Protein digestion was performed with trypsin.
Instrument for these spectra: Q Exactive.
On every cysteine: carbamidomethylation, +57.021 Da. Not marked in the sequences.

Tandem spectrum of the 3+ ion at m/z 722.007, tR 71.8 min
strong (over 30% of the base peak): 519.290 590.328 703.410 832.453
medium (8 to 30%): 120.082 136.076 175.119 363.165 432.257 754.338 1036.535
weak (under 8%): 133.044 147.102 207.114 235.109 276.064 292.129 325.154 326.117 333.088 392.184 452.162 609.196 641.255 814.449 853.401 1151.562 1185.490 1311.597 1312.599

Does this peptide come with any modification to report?
Yes, it bears deamidation on N9.

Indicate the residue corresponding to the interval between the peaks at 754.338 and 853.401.
The separation is 99.063, consistent with valine (V) at residue mass 99.068.

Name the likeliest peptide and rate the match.
AYQYDLVCN(deam)GFEIASGSIR [99%]

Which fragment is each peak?
120.082 (F immonium), 133.044 (C(cam) immonium), 136.076 (Y immonium), 175.119 (y1), 207.114 (a2), 235.109 (b2), 276.064 (CN(deam) internal), 292.129 (YQ internal), 333.088 (CN(deam)G internal), 363.165 (b3), 392.184 (YDL internal), 432.257 (y4), 519.290 (y5), 590.328 (y6), 641.255 (b5), 703.410 (y7), 754.338 (b6), 814.449 (y8-H2O), 832.453 (y8), 853.401 (b7), 1036.535 (y10), 1151.562 (y11), 1185.490 (b10), 1311.597 (y12), 1312.599 (y12+i)

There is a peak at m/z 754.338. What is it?
The signal at m/z 754.338 corresponds to b6, namely the first 6 residues (AYQYDL), charge 1+.

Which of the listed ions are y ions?
y1, y4, y5, y6, y7, y8, y10, y11 and y12.

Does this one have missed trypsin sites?
There are none.

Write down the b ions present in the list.
b2, b3, b5, b6, b7 and b10.